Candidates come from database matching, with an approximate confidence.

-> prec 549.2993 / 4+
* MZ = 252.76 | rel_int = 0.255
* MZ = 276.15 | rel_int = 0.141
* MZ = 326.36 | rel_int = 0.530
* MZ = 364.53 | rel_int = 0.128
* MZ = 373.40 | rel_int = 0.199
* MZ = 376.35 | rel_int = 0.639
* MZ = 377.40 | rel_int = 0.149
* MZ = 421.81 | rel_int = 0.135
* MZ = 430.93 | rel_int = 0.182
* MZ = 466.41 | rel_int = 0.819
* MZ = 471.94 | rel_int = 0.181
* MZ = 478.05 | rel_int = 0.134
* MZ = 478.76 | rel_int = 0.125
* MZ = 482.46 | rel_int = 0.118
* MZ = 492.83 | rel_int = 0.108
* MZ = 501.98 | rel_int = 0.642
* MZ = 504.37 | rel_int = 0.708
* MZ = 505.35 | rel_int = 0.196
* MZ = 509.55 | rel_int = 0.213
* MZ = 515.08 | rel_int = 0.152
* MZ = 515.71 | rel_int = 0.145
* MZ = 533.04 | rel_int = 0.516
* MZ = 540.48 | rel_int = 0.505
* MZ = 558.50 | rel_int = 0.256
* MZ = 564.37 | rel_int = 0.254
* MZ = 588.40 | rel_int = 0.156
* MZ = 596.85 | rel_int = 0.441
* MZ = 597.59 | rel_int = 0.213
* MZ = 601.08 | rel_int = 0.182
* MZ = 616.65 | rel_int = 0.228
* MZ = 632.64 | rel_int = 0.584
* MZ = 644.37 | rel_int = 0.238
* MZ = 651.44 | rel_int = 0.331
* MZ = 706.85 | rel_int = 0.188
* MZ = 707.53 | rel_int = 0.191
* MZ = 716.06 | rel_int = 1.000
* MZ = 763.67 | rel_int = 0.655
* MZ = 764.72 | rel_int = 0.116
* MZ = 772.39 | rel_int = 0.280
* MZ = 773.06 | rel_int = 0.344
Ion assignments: 376.35 [y1+ +K[TMT6plex]] | 504.37 [y2+ +Q] | 252.76 [y2++] | 651.44 [y3+ +F] | 326.36 [y3++] | 482.46 [y6++ +QAL] | 533.04 [y7++ +T] | 596.85 [y8++ +Q] | 632.64 [y9++ +A] | 644.37 [b4+] | 501.98 [b8++] | 616.65 [b10++ +QT] | 716.06 [b12++ +QA] | 772.39 [b13++ +L] | 492.83 [b8-H2O++] | 763.67 [b13-H2O++] | 377.40 [y1+ iso1] | 505.35 [y2+ iso1]
Best candidate: [TMT6plex]-DADLTDAAQTQALFQK[TMT6plex] [0.99]
Chemical formula: C90[13C]8H158N22[15N]2O32
Explained intensity: 61%
Cleavages seen: 9 of 15
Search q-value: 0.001
Source protein: GDP-L-fucose synthase (Gfus, P23591)
Taxon: Mus musculus

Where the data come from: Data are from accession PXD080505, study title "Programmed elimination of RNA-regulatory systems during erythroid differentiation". The study covers Homo sapiens and Mus musculus. Experimental condition: material: sorted blood reticulocytes; method: TMT multiplexed, SPS-MS3 with FAIMS; fraction: BPRP fraction 03. The peptides result from digestion with trypsin. Fragmentation = CID. Fragment tolerance: 0.5 m/z.